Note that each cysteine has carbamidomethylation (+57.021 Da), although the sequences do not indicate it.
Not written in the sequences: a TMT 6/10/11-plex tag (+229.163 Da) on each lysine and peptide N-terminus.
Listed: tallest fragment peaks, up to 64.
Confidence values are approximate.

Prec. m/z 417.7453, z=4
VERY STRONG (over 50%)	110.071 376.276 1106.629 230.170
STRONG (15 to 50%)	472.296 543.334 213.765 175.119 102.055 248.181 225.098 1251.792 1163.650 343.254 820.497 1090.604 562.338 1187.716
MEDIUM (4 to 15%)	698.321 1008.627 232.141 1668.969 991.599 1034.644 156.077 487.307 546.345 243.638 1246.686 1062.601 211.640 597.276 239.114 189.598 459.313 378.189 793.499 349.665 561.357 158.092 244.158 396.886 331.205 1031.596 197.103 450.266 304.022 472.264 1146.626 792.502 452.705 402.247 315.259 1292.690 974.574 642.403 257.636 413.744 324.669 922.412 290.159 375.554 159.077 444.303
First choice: RPRPTPGDGEK
Certainty: fairly high, 85%
Modified residues: only the fixed ones
Molecular formula: C66[13C]8H124N20[15N]2O21
Monoisotopic mass: 1666.9520 Da
Error: +0.0 ppm
Matched intensity: 36%
Bond coverage: 4 of 10
Protein's organism: Homo sapiens
Measured neutral mass: 1666.952 Da
Fragment annotation: 376.276 -> y1, 562.338 -> y3, 991.599 -> b7, 331.205 -> b7+++, 1106.629 -> b8, 1163.650 -> b9, 1292.690 -> b10, 487.307 -> y2-H2O, 244.158 -> y2-H2O++, 820.497 -> b5-NH3, 974.574 -> b7-NH3, 1146.626 -> b9-NH3, 102.055 -> immonium E, 230.170 -> whole tag

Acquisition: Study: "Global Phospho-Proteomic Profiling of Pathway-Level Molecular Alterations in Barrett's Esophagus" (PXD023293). Sample organism: Homo sapiens. Sample details: material: esophageal biopsy; multiplexed: Barrett's esophagus, paired adjacent normal and non-Barrett's control biopsies. Proteins were subjected to digestion with trypsin. MS instrument: Q Exactive HF-X. Note that fragments of known charge are reported as if singly charged.